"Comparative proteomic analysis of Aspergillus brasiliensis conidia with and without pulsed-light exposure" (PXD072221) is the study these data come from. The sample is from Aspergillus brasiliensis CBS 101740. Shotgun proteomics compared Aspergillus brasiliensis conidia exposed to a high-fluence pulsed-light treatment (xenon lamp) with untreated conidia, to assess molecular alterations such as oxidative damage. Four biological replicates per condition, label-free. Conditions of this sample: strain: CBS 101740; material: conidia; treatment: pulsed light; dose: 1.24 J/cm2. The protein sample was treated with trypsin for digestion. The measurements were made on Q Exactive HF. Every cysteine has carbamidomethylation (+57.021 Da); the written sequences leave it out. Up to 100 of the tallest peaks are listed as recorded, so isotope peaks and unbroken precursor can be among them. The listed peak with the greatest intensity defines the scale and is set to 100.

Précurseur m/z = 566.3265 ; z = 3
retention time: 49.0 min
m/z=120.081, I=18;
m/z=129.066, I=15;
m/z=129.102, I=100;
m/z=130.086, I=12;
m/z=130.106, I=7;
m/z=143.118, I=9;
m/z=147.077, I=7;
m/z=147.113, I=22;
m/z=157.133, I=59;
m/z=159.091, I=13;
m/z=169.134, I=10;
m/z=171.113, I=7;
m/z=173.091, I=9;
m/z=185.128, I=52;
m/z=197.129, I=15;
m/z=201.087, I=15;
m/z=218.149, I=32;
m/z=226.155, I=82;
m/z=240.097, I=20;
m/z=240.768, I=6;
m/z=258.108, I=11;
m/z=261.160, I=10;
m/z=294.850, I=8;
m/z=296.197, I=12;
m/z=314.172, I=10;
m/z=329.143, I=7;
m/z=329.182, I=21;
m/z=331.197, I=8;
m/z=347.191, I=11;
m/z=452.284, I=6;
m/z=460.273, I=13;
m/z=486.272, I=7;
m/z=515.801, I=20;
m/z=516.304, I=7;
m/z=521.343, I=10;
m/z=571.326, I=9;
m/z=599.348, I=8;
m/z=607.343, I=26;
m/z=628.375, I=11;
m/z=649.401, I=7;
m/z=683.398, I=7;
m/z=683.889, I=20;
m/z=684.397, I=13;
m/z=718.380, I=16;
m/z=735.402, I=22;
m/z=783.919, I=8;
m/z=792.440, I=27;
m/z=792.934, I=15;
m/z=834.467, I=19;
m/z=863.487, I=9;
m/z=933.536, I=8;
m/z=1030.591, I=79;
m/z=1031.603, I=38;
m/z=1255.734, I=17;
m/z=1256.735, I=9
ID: LAEQPKPVVQFLEAK
P(correct): 0.99
Calculated mass: 1695.9560 Da
Backbone bonds with an ion: 13 of 14
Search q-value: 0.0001
Protein match: 5-methyltetrahydropteroyltriglutamate--homocysteine S-methyltransferase (ASPBRDRAFT_31046, A0A1L9UI03)
Protein positions: 142-156
Observed mass: 1695.958 Da
Stretches of unproven order: P5-K6
Ions assigned:
- 120.081: imm(F)
- 129.102: y1-H2O
- 130.086: y1-NH3
- 130.106: y1-H2O M+1
- 147.113: y1
- 157.133: a2
- 169.134: int PV-CO
- 173.091: int AE-CO
- 185.128: b2
- 197.129: int PV
- 201.087: int AE
- 218.149: y2
- 226.155: int PK
- 240.097: int EQ-H2O
- 258.108: int EQ
- 261.160: int FL
- 296.197: int PVV
- 314.172: b3
- 329.143: int AEQ
- 329.182: y3-H2O
- 347.191: y3
- 460.273: y4
- 515.801: y9++
- 516.304: y9++ M+1
- 521.343: int PKPVV
- 571.326: y10-NH3++
- 607.343: y5
- 628.375: y11++
- 649.401: int PKPVVQ
- 683.398: y12-H2O++
- 683.889: y12-NH3++
- 684.397: y12-NH3++ M+1
- 718.380: y6-NH3
- 735.402: y6
- 783.919: y14-NH3++
- 792.440: y14++
- 834.467: y7
- 863.487: b8
- 933.536: y8
- 1030.591: y9
- 1031.603: y9 M+1
- 1255.734: y11
- 1256.735: y11 M+1